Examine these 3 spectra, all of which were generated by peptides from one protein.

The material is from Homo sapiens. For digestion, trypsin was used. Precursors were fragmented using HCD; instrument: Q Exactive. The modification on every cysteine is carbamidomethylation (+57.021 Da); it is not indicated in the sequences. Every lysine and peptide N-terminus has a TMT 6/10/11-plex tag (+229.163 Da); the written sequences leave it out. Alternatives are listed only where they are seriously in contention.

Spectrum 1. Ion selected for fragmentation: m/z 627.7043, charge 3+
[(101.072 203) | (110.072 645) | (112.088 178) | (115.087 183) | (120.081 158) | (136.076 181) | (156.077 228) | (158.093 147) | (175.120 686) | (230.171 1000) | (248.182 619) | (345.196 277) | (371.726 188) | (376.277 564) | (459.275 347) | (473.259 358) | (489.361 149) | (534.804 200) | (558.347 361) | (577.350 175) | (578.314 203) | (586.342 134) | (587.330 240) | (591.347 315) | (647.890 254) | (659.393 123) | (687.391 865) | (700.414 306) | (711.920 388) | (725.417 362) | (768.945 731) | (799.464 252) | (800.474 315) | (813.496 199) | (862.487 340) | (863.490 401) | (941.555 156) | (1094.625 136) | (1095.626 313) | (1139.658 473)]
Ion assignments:
101.072 → Q immonium
112.088 → R-NH3 immonium
158.093 → y1-NH3
175.120 → y1
230.171 → intact tag
345.196 → b1
371.726 → b4^2+
473.259 → b2
534.804 → b7^2+
558.347 → a3
586.342 → b3
587.330 → y5
591.347 → b8^2+
647.890 → b9^2+
700.414 → y6
711.920 → b10^2+
725.417 → b4-NH3
768.945 → b11^2+
813.496 → y7
941.555 → y8
1139.658 → y10
Candidates, best first: {"DQLRPTQLLQNVAR": "near certain, 99%"}

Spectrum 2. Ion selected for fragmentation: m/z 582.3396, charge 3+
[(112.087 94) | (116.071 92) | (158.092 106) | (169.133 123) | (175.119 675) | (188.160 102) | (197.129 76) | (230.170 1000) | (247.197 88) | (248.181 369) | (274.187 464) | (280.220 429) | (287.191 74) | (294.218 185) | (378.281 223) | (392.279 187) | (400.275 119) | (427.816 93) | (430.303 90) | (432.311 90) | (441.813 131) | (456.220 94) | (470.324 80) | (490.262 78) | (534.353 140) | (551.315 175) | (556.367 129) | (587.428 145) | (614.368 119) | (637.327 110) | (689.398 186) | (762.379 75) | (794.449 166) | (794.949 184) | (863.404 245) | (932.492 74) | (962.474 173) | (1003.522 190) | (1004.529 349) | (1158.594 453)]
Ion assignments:
112.087 → R-NH3 immonium
158.092 → y1-NH3
175.119 → y1
230.170 → intact tag
294.218 → b1^2+
392.279 → b3^2+
441.813 → b4^2+
470.324 → b5^2+
534.353 → b6^2+
587.428 → b1
614.368 → b7^2+
863.404 → y7
962.474 → y8
1158.594 → y10
Candidates, best first: {"KPVVGQCTIER": "very likely, 90%"}

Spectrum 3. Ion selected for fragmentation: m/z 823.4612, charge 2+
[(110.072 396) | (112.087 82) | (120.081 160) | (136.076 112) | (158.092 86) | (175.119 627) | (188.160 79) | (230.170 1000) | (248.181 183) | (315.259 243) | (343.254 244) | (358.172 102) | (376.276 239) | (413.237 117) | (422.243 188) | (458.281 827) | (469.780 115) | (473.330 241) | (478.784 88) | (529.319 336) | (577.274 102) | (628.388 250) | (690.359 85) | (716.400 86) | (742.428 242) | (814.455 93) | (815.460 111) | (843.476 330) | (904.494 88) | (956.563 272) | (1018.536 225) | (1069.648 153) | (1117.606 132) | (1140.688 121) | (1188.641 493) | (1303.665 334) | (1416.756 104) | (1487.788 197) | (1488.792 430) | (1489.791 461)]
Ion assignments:
112.087 → R-NH3 immonium
158.092 → y1-NH3
175.119 → y1
230.170 → intact tag
315.259 → a1
343.254 → b1
358.172 → y3-NH3
458.281 → b2
529.319 → b3
577.274 → y5
628.388 → b4
690.359 → y6
742.428 → b5
814.455 → prec-H2O^2+
843.476 → b6
904.494 → y8
956.563 → b7
1018.536 → y9
1069.648 → b8
1117.606 → y10
1140.688 → b9
1188.641 → y11
1303.665 → y12
Candidates, best first: {"LDAVNTLLAMAER": "near certain, 99%"}

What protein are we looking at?
Myoferlin (MYOF, Q9NZM1).